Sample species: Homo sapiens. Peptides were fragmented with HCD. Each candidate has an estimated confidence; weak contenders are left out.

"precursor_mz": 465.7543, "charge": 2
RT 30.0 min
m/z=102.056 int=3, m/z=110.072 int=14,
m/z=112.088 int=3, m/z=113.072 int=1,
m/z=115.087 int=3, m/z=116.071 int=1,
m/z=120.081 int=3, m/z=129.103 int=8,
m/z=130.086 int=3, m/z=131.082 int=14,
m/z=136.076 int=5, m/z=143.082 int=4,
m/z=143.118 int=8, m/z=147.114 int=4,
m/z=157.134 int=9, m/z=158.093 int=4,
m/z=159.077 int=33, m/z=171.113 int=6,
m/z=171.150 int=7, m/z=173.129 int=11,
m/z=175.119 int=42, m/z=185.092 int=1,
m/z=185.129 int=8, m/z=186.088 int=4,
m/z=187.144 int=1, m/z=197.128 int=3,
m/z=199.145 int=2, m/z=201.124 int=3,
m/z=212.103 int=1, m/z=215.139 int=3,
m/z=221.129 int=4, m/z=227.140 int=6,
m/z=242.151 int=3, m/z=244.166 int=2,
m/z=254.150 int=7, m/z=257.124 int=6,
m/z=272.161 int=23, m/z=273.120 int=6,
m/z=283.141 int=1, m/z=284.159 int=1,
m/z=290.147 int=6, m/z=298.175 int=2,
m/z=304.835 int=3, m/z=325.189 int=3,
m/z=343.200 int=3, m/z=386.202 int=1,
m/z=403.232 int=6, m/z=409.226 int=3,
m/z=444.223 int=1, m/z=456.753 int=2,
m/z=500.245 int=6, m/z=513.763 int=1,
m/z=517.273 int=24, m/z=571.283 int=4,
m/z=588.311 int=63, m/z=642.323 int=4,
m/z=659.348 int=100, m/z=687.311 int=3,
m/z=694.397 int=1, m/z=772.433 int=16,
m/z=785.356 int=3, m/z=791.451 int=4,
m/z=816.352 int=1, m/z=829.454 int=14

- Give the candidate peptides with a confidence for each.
  TGLAANLDR (secure, 99%)

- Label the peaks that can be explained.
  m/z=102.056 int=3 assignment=unknown, m/z=110.072 int=14 assignment=unknown,
m/z=112.088 int=3 assignment=imm. R-17, m/z=113.072 int=1 assignment=unknown,
m/z=115.087 int=3 assignment=internal AA-28, m/z=116.071 int=1 assignment=unknown,
m/z=120.081 int=3 assignment=unknown, m/z=129.103 int=8 assignment=unknown,
m/z=130.086 int=3 assignment=unknown, m/z=131.082 int=14 assignment=a2,
m/z=136.076 int=5 assignment=unknown, m/z=143.082 int=4 assignment=internal AA,
m/z=143.118 int=8 assignment=internal GL-28, m/z=147.114 int=4 assignment=unknown,
m/z=157.134 int=9 assignment=internal LA-28, m/z=158.093 int=4 assignment=y1-17,
m/z=159.077 int=33 assignment=b2, m/z=171.113 int=6 assignment=internal GL,
m/z=171.150 int=7 assignment=unknown, m/z=173.129 int=11 assignment=unknown,
m/z=175.119 int=42 assignment=y1, m/z=185.092 int=1 assignment=unknown,
m/z=185.129 int=8 assignment=internal LA, m/z=186.088 int=4 assignment=internal AN,
m/z=187.144 int=1 assignment=unknown, m/z=197.128 int=3 assignment=unknown,
m/z=199.145 int=2 assignment=unknown, m/z=201.124 int=3 assignment=unknown,
m/z=212.103 int=1 assignment=unknown, m/z=215.139 int=3 assignment=unknown,
m/z=221.129 int=4 assignment=unknown, m/z=227.140 int=6 assignment=unknown,
m/z=242.151 int=3 assignment=internal GLA, m/z=244.166 int=2 assignment=a3,
m/z=254.150 int=7 assignment=b3-18, m/z=257.124 int=6 assignment=internal AAN,
m/z=272.161 int=23 assignment=b3, m/z=273.120 int=6 assignment=y2-17,
m/z=283.141 int=1 assignment=unknown, m/z=284.159 int=1 assignment=unknown,
m/z=290.147 int=6 assignment=y2, m/z=298.175 int=2 assignment=unknown,
m/z=304.835 int=3 assignment=unknown, m/z=325.189 int=3 assignment=b4-18,
m/z=343.200 int=3 assignment=b4, m/z=386.202 int=1 assignment=y3-17,
m/z=403.232 int=6 assignment=y3, m/z=409.226 int=3 assignment=unknown,
m/z=444.223 int=1 assignment=unknown, m/z=456.753 int=2 assignment=p-18^2,
m/z=500.245 int=6 assignment=y4-17, m/z=513.763 int=1 assignment=unknown,
m/z=517.273 int=24 assignment=y4, m/z=571.283 int=4 assignment=y5-17,
m/z=588.311 int=63 assignment=y5, m/z=642.323 int=4 assignment=y6-17,
m/z=659.348 int=100 assignment=y6, m/z=687.311 int=3 assignment=unknown,
m/z=694.397 int=1 assignment=unknown, m/z=772.433 int=16 assignment=y7,
m/z=785.356 int=3 assignment=unknown, m/z=791.451 int=4 assignment=unknown,
m/z=816.352 int=1 assignment=unknown, m/z=829.454 int=14 assignment=y8

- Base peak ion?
  Peak m/z 659.348 -> y6: the last 6 residues (AANLDR), charge 1+.

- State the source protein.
  Vigilin (HDLBP, Q00341), residues 1021 to 1029.

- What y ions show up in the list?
  y1, y2, y3, y4, y5, y6, y7 and y8.

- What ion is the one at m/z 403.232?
  At m/z 403.232: y3, corresponding to the last 3 residues (LDR), charge 1+.